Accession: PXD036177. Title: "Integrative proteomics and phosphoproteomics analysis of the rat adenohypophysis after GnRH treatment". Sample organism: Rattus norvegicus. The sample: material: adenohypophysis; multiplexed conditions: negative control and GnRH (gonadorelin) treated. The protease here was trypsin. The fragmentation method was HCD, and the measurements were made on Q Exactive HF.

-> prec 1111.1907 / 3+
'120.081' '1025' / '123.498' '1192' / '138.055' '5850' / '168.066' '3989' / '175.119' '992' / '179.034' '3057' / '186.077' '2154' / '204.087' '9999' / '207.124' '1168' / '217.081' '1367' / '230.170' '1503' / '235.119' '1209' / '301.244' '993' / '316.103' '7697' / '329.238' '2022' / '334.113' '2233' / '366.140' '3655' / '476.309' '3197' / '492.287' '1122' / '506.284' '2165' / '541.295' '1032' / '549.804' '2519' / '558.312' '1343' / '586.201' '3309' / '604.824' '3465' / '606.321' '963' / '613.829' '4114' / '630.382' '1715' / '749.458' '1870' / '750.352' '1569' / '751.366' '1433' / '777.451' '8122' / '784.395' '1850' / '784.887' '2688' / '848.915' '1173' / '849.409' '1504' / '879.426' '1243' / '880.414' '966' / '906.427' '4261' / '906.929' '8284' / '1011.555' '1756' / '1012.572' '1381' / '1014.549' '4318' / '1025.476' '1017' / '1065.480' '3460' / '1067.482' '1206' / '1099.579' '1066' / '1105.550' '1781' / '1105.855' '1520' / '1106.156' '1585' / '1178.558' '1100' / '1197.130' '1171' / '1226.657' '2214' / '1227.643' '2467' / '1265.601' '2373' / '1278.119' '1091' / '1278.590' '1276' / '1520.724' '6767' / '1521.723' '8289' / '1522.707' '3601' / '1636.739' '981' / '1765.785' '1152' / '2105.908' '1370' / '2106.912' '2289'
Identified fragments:
175.119	y1
606.321	y6
879.426	y9
1065.480	y11
1178.558	y12
1265.601	y13
1520.724	y16
2105.908	y21
329.238	b1
476.309	b2
630.382	b4
777.451	b5
1011.555	b7
506.284	b7++
549.804	b8++
1226.657	b9
613.829	b9++
784.395	b12++
848.915	b13++
906.427	b14++
604.824	b9-H2O++
1025.476	b17-NH3++
301.244	a1
749.458	a5
586.201	PEDED internal
120.081	imm. F
230.170	cleaved tag
906.929	b14++ iso1
1521.723	y16 iso1
2106.912	y21 iso1
Peptide matches:
#1 [TMT6plex]-VFPGFPHSQPEDEDPSASLGEEGSSGSLSR [99%]
Chemical formula: C140[13C]4H216N37[15N]O53
Calculated mass: 3330.5479 Da
Bonds covered: 16 of 29
Protein match: Myosin phosphatase Rho interacting protein (Mprip, A0A0G2JUR5)
Protein positions: 1256-1285